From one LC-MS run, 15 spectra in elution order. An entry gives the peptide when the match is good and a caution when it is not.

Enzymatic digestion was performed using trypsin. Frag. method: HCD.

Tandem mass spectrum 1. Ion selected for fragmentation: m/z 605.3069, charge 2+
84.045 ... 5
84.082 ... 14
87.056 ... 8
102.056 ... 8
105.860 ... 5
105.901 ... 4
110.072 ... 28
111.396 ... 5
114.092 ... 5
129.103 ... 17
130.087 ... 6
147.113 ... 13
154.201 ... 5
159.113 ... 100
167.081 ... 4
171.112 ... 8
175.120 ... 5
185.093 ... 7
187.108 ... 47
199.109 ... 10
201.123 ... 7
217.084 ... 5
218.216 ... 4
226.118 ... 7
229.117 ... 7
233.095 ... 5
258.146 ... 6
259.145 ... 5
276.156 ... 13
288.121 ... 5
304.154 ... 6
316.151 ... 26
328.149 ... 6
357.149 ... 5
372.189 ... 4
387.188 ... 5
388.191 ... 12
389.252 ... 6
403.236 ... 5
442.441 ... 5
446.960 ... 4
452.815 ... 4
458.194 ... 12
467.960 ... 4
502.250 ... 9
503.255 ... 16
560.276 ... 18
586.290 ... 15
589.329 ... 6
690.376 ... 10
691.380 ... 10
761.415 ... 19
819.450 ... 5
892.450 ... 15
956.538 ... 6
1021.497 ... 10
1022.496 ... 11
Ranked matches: {"SVEMATAENKK selected as M+2": "99%"}
Interpreted peaks:
ion	m/z
imm. E-18	84.045
imm. K-17	84.082
imm. N	87.056
imm. E	102.056
y1-18	129.103
y1-17	130.087
y1	147.113
a2	159.113
b2	187.108
internal VE-28	201.123
internal VE	229.117
b3	316.151
internal ENK	372.189
y3	389.252
y9-18(2+)	502.250
y5	589.329
y6	690.376
y6+i	691.380
y7	761.415
y8	892.450
y9	1021.497
y9+i	1022.496

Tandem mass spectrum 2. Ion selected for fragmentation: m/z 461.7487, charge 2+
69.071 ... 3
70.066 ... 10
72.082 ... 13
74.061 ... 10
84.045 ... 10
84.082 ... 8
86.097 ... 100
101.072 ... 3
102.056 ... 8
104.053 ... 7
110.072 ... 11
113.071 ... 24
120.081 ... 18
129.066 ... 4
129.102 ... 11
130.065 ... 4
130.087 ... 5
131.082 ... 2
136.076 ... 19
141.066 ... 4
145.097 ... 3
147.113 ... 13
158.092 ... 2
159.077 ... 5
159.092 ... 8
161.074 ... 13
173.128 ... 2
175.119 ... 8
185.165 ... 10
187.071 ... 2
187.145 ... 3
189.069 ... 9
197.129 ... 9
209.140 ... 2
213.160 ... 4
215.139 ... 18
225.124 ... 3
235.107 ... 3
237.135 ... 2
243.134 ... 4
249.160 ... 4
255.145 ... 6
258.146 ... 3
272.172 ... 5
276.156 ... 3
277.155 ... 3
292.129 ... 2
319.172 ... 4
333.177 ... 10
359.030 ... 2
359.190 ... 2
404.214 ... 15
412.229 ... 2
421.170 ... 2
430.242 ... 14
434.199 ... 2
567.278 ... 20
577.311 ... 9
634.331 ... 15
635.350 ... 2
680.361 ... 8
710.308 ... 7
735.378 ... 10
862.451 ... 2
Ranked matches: {"ELIYAGEK": "99%"}
Interpreted peaks:
ion	m/z
imm. E-18	84.045
imm. K-17	84.082
imm. L/I	86.097
internal AG-28	101.072
a1	102.056
internal AG	129.066
y1-18	129.102
y1-17	130.087
imm. Y	136.076
y1	147.113
internal GE-28	159.077
internal GE	187.071
a2	215.139
b2-18	225.124
internal YA	235.107
b2	243.134
internal IY-28	249.160
y2-18	258.146
y2	276.156
internal IY	277.155
internal YAG	292.129
y3	333.177
y4	404.214
internal YAGE	421.170
y5	567.278
y6	680.361

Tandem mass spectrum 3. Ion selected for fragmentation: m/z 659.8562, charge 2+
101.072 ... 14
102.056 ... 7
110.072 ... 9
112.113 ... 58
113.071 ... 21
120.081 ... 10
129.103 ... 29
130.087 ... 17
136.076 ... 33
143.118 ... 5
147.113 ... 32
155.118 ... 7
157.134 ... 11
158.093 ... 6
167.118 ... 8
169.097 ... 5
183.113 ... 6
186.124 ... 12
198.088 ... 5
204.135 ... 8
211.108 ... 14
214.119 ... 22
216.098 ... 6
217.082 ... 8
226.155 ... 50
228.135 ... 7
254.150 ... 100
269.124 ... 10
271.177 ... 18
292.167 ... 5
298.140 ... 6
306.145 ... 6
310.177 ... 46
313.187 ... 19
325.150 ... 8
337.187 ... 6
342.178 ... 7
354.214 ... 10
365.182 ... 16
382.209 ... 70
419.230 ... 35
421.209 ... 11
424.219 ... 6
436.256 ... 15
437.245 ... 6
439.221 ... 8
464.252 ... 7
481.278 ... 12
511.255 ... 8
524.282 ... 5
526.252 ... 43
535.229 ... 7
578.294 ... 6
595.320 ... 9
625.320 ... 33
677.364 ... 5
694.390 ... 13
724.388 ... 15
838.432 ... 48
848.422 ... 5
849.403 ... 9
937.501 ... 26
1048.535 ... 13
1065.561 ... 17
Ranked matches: {"[+26.0157]-LNQVNVVSEYK": "65%"}
Interpreted peaks:
ion	m/z
imm. Q	101.072
imm. E	102.056
a1	112.113
y1-18	129.103
y1-17	130.087
imm. Y	136.076
y1	147.113
internal VN-28	186.124
internal VN	214.119
internal SE	217.082
a2	226.155
internal QV	228.135
b2	254.150
y2-18	292.167
y2	310.177
internal VNV	313.187
internal NQV	342.178
a3	354.214
b3-17	365.182
b3	382.209
y3-18	421.209
y3	439.221
b4-17	464.252
b4	481.278
y9-18(2+)	524.282
y4	526.252
b5-17	578.294
b5	595.320
y5	625.320
b6-17	677.364
b6	694.390
y6	724.388
y7	838.432
y8	937.501
y9-17	1048.535
y9	1065.561

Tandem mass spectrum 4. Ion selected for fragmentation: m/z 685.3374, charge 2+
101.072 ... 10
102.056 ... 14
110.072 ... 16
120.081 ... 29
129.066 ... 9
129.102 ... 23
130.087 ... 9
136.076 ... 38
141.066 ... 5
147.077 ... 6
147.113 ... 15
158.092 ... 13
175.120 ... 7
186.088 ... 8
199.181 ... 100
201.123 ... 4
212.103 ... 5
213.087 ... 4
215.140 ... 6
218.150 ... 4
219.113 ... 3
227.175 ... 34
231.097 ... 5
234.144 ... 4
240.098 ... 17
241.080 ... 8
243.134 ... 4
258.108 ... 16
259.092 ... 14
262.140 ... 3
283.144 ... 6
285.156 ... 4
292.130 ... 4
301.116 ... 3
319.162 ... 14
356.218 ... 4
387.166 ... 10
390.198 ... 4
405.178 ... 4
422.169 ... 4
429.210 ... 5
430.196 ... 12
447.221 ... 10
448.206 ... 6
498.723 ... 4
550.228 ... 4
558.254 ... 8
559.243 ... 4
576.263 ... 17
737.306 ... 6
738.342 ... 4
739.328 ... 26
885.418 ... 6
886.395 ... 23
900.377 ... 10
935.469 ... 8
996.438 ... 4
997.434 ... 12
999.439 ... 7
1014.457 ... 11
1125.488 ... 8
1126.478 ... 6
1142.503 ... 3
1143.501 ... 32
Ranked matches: {"LIEQFYQ[+0.9840]QGDK": "85%", "LIEQFYQQ[+0.9840]GDK": "15%"}
Too few site-determining ions to place the modification firmly.
Interpreted peaks, taking the likeliest candidate:
ion	m/z
imm. Q	101.072
imm. E	102.056
imm. F	120.081
y1-18	129.102
y1-17	130.087
imm. Y	136.076
y1	147.113
internal QG-28	158.092
internal QG	186.088
a2	199.181
internal IE-28	215.140
b2	227.175
internal EQ-18	240.098
internal IE	243.134
internal EQ	258.108
y2	262.140
internal QGD	301.116
y3	319.162
b3	356.218
internal EQF-18	387.166
internal EQF	405.178
y4-18	429.210
y4-17	430.196
y4	447.221
y8-18(2+)	498.723
y5-18	558.254
y5	576.263
y6	739.328
y7	886.395
y8-18	996.438
y8-17	997.434
y8	1014.457
y9-18	1125.488
y9-17	1126.478
y9	1143.501

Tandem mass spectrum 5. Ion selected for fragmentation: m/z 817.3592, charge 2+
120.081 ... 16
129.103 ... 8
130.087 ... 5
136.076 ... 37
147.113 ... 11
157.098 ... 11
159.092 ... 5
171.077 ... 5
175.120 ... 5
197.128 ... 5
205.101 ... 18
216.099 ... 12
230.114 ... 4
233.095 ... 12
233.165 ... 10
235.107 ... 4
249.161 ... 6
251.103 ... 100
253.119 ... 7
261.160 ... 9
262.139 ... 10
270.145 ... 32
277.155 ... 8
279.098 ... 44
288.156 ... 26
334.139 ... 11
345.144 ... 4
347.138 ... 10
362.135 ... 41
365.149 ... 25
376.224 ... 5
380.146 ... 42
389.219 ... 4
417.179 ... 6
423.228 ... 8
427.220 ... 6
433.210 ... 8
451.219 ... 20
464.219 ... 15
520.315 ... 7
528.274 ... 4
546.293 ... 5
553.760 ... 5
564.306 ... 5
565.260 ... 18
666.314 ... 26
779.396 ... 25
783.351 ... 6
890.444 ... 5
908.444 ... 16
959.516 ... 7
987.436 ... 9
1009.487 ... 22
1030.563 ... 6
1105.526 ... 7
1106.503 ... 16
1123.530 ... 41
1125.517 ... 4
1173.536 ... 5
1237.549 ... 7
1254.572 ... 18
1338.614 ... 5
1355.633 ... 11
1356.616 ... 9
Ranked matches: {"DYTMNTELTTVCDK": "99%"}
Interpreted peaks:
ion	m/z
y1-18	129.103
y1-17	130.087
imm. Y	136.076
y1	147.113
internal TM-28	205.101
internal NT	216.099
internal TM	233.095
a2	251.103
y2	262.139
b2	279.098
internal NTE	345.144
y3-18	347.138
b3-18	362.135
y3	365.149
b3	380.146
y4	464.219
y10-17(2+)	553.760
y5	565.260
y6	666.314
y7	779.396
y8	908.444
y9	1009.487
y10-18	1105.526
y10-17	1106.503
y10	1123.530
y11-17	1237.549
y11	1254.572

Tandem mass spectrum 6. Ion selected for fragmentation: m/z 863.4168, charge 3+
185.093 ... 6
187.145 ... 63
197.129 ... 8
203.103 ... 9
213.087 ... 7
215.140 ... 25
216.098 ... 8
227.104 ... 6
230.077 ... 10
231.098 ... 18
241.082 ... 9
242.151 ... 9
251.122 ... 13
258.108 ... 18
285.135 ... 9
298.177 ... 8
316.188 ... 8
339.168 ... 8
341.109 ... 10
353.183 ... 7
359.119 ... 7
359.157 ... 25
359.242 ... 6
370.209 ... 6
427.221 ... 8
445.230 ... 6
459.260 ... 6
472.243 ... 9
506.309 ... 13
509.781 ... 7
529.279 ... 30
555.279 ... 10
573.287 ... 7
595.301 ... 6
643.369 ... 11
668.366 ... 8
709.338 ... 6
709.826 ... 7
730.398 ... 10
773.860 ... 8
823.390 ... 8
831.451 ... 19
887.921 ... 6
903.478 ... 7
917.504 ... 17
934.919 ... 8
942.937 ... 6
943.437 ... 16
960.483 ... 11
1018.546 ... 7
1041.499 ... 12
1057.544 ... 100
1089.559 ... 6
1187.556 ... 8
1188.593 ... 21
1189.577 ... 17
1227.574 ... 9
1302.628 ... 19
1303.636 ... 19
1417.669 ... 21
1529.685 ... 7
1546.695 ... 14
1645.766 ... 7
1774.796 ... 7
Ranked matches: {"TITEQIQEVEN[+0.9840]NMPETSHFLAR": "70%", "TITEQIQEVENN[+0.9840]MPETSHFLAR": "25%"}
Too few site-determining ions to place the modification firmly.
Interpreted peaks, taking the likeliest candidate:
ion	m/z
a2	187.145
b2-18	197.129
internal TE-28	203.103
internal TE-18	213.087
b2	215.140
internal PE	227.104
internal N[+0.9840]N	230.077
internal TE	231.098
internal QI	242.151
internal EQ	258.108
internal HF	285.135
b3-18	298.177
b3	316.188
internal EN[+0.9840]N-18	341.109
internal EN[+0.9840]N	359.119
internal TEQ	359.157
y3	359.242
internal QIQ	370.209
b4-18	427.221
b4	445.230
y8-17(2+)	472.243
y4	506.309
y9(2+)	529.279
b5-18	555.279
b5	573.287
y5	643.369
b6-18	668.366
y12(2+)	709.338
y6	730.398
y13(2+)	773.860
y14(2+)	823.390
y7	831.451
y15(2+)	887.921
y16-18(2+)	942.937
y16-17(2+)	943.437
y8	960.483
y9	1057.544
y20(2+)	1187.556
y10	1188.593
y11	1302.628
y11+i	1303.636
y12	1417.669
y13-17	1529.685
y13	1546.695
y14	1645.766
y15	1774.796

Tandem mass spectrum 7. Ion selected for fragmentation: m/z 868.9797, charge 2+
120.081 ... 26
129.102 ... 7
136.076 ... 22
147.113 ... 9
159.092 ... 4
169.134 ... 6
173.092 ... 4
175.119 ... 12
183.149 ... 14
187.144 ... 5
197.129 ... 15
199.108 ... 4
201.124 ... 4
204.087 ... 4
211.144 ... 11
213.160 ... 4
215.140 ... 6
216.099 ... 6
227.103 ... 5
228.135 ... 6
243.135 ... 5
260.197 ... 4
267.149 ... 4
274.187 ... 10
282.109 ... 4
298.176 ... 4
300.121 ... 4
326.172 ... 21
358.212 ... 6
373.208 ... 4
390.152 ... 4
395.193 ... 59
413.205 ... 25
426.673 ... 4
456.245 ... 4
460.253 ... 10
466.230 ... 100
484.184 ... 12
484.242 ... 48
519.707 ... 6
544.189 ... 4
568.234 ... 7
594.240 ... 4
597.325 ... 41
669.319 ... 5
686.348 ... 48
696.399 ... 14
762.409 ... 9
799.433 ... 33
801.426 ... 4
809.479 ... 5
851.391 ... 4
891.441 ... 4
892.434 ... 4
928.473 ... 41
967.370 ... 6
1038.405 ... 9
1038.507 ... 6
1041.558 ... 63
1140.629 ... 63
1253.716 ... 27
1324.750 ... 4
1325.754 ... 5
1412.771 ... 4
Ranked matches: {"[+26.0157]-LGESAIVIELPEGEVR": "90%"}
Interpreted peaks:
ion	m/z
a2	169.134
y1	175.119
internal LP-28	183.149
b2	197.129
internal PE-28	199.108
internal LP	211.144
internal IV	213.160
internal IE-28	215.140
internal PE	227.103
internal IE	243.135
y2	274.187
a3	298.176
b3	326.172
b4-18	395.193
b4	413.205
a5	456.245
y4	460.253
b5-18	466.230
b5	484.242
b6	597.325
y6-17	669.319
y6	686.348
b7	696.399
y14-17(2+)	762.409
y7	799.433
b8	809.479
y8	928.473
y9	1041.558
y10	1140.629
y11	1253.716
y12	1324.750
y12+i	1325.754

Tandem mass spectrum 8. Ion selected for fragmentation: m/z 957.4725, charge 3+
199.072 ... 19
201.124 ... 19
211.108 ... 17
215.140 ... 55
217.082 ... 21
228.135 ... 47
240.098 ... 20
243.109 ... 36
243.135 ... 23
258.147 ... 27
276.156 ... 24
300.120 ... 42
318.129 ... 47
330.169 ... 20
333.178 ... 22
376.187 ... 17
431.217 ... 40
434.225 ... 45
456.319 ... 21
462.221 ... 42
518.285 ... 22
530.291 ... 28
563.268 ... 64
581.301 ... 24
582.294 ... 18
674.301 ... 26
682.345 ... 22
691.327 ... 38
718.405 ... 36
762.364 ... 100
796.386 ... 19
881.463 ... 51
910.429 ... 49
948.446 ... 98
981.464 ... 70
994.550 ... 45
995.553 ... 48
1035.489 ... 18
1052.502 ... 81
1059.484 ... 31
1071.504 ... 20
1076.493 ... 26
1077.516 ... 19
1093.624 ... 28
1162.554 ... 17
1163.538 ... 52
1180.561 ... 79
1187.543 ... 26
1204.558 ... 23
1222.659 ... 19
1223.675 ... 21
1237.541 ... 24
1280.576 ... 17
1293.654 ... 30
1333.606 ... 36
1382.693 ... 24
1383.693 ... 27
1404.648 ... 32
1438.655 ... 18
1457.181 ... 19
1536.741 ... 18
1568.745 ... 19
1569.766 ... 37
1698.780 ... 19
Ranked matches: {"VQSSLDTQETLMNQIQAANNTFTGEK selected as M+2": "65%", "VQSSLDTQETLMN[+0.9840]QIQAANNTFTGEK selected as M+1": "15%"}
Deamidation and a 13C precursor both add about 1 Da.
Interpreted peaks, taking the likeliest candidate:
ion	m/z
b2-17	211.108
b2	228.135
y2-18	258.147
y2	276.156
internal LDT	330.169
y3	333.178
y4	434.225
y6	682.345
y7	796.386
y8	910.429
y9	981.464
y10	1052.502
b10-18	1071.504
y11-18	1162.554
y11-17	1163.538
y11	1180.561
y12	1293.654

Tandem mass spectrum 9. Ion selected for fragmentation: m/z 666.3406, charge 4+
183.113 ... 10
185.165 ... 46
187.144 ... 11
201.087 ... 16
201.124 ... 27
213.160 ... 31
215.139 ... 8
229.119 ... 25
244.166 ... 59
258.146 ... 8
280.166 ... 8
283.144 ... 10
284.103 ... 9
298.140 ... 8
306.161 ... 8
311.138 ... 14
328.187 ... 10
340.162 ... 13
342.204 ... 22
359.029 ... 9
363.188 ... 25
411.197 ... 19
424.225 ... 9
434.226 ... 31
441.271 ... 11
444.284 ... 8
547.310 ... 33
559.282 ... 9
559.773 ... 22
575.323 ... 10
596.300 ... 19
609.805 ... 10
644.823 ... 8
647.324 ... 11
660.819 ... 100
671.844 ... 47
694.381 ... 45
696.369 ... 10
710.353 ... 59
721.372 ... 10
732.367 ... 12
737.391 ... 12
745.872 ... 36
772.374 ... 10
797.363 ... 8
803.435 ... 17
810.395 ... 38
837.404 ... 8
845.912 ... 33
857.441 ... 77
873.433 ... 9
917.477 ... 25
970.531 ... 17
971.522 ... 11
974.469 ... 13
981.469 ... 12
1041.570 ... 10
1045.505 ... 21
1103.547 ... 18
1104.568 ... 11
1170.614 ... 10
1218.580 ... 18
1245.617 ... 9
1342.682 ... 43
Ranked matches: {"TTHALGRPGDANEVAEAIYFLASEK selected as M+2": "99%"}
Interpreted peaks:
ion	m/z
internal AE	201.087
internal EV-28	201.124
internal EV	229.119
y2-18	258.146
internal YF-28	283.144
internal YF	311.138
b3	340.162
y3	363.188
b4	411.197
internal IYF	424.225
y4	434.226
y5	547.310
b12(2+)	596.300
b13(2+)	660.819
y6	694.381
b14(2+)	710.353
b15(2+)	745.872
b16(2+)	810.395
b17-17(2+)	837.404
b17(2+)	845.912
y7	857.441
y8	970.531
y9	1041.570
y10	1170.614

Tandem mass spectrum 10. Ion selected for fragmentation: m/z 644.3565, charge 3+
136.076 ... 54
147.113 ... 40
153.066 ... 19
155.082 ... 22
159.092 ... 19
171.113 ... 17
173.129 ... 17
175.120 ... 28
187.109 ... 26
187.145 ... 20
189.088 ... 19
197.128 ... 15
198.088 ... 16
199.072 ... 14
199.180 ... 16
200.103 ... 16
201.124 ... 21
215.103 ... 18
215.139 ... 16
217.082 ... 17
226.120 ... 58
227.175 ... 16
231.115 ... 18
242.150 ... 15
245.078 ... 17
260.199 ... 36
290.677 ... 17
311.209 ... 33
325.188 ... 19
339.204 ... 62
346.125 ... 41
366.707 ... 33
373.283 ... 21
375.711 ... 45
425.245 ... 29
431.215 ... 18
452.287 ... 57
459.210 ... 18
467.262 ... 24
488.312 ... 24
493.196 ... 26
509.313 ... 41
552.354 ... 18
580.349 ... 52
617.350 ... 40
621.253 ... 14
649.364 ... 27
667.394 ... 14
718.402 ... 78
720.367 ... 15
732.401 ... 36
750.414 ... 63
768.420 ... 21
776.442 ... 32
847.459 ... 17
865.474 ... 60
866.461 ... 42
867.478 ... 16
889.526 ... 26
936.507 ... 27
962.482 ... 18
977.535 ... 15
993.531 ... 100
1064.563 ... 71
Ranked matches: {"PGALIGASTVAGAFTEDIIK": "99%"}
Interpreted peaks:
ion	m/z
y1	147.113
b2	155.082
internal IG	171.113
internal TV-28	173.129
y3(2+)	187.145
internal ST	189.088
internal LI-28	199.180
internal AGA	200.103
internal TV	201.124
internal ED-28	217.082
b3	226.120
internal LI	227.175
internal GAL	242.150
internal ED	245.078
y2	260.199
a4	311.209
b4	339.204
internal TED	346.125
y3	373.283
b5	452.287
internal TEDI	459.210
y4	488.312
internal FTED	493.196
b6	509.313
a7	552.354
b7	580.349
y5	617.350
b8-18	649.364
y6	718.402
b9-18	750.414
b9	768.420
y7-18	847.459
y7	865.474
y8	936.507
b12-18	977.535
y9	993.531
y10	1064.563

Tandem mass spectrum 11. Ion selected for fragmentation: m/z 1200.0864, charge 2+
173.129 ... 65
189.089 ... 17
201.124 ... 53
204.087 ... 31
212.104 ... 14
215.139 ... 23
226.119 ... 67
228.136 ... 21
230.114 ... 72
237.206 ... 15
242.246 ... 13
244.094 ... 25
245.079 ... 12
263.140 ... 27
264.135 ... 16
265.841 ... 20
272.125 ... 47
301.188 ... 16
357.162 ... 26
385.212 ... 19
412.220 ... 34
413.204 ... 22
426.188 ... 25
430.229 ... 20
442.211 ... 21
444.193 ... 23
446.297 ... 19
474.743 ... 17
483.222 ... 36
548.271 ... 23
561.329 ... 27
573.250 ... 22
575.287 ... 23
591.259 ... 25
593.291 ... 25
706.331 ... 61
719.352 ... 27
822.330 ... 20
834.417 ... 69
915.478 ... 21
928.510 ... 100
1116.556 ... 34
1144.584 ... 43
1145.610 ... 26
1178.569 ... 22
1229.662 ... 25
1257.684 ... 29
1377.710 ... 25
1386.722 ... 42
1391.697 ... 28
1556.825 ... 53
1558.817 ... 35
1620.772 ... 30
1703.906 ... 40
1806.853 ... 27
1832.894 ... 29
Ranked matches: {"TVTQYWNESLTELKPQMSFP": "90%"}
Interpreted peaks:
ion	m/z
a2	173.129
b2	201.124
y2	263.140
internal PQM	357.162
b4-18	412.220
b4-17	413.204
b4	430.229
internal PQMS	444.193
b5-18	575.287
y5-18	591.259
b5	593.291
y6	706.331
y7	834.417
y12	1377.710
y14	1620.772
y15	1806.853

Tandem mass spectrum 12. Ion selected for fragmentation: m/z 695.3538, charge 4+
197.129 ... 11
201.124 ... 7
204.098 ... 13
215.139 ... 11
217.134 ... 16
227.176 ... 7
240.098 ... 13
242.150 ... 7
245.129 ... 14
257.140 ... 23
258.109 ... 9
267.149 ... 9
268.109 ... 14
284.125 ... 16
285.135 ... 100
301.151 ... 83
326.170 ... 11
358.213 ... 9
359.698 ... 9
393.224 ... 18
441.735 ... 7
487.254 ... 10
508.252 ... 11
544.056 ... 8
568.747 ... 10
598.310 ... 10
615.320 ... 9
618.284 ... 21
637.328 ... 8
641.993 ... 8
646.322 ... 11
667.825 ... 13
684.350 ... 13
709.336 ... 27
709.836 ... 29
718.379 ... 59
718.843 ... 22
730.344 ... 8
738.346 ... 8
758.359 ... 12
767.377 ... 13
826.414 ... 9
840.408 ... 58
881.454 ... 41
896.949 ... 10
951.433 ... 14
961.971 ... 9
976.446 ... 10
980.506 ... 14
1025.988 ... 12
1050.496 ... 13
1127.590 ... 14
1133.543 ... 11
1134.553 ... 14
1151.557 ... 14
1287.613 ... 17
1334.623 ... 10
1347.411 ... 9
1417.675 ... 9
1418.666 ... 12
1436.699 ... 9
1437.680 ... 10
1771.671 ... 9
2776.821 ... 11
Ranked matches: {"FHPTAWSHGDVVTPFIEQLLAEPAN selected as M+2": "85%", "FHPTAWSHGDVVTPFIEQ[+0.9840]LLAEPAN selected as M+1": "5%"}
Deamidation and a 13C precursor both add about 1 Da.
Interpreted peaks, taking the likeliest candidate:
ion	m/z
y2	204.098
a2	257.140
y3-17	284.125
b2	285.135
y3	301.151
internal PFI	358.213
internal PFIE	487.254
b10(2+)	568.747
b16(3+)	598.310
b11(2+)	618.284
b12(2+)	667.825
b13-18(2+)	709.336
b13-18(2+)+i	709.836
b15(2+)	840.408
b16(2+)	896.949
b12	1334.623
b13-18	1417.675

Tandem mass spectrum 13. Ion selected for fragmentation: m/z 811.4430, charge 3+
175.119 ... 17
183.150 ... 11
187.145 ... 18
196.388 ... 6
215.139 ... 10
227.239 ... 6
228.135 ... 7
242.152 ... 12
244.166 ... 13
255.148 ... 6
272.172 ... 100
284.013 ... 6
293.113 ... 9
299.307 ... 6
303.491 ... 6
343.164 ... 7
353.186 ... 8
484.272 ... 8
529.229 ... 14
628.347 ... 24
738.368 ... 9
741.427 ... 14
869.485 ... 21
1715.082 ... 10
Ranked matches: {"LAGGRIPEEGLLEVQ[+0.9840]VEVNGVPR": "40%", "LAGGRIPEEGLLEVQVEVN[+0.9840]GVPR": "10%", "LAGGRIPEEGLLEVQVEVNGVPR selected as M+1": "10%"}
Deamidation and a 13C precursor both add about 1 Da.
Interpreted peaks, taking the likeliest candidate:
ion	m/z
y1	175.119
b3	242.152
y2-17	255.148
y2	272.172
internal EVN	343.164
y8	869.485

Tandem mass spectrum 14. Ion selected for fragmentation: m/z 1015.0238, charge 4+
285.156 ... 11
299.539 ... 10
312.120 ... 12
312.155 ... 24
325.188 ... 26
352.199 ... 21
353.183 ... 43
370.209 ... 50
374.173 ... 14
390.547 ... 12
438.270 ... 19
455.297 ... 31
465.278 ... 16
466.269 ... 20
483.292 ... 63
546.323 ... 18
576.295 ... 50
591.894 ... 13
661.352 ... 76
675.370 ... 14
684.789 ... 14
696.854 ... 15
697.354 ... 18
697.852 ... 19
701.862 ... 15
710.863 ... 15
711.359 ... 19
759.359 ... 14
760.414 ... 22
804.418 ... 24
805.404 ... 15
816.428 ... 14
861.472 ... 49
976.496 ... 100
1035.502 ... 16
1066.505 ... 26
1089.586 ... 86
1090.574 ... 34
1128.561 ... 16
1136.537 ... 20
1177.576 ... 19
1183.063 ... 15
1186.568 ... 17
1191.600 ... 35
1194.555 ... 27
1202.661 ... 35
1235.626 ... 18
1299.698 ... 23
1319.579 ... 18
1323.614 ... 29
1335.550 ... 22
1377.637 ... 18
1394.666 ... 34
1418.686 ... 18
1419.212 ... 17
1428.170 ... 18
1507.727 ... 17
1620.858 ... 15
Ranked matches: {"QLGAIPVDYTSDQATQELIEHAPFEVILDTVDSQLAK selected as M+2": "90%"}
Interpreted peaks:
ion	m/z
internal PVD	312.155
b4-18	352.199
b4-17	353.183
b4	370.209
internal PFE	374.173
a5	455.297
b5-18	465.278
b5-17	466.269
b5	483.292
y5	546.323
y6	661.352
y7	760.414
y8	861.472
y9	976.496
y10	1089.586
b11-17	1128.561
y32(3+)	1191.600
y11	1202.661
b26-17(2+)	1418.686

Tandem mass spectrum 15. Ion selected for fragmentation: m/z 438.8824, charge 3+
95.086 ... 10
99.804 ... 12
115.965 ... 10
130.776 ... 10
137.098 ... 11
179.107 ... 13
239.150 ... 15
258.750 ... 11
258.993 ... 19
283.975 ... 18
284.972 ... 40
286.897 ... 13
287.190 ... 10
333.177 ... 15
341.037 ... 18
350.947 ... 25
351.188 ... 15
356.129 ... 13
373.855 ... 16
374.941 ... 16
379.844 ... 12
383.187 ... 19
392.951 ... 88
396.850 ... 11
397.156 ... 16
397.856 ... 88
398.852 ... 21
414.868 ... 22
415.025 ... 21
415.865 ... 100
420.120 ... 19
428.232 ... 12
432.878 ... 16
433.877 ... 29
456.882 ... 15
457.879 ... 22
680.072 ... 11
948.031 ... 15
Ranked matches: no reliable match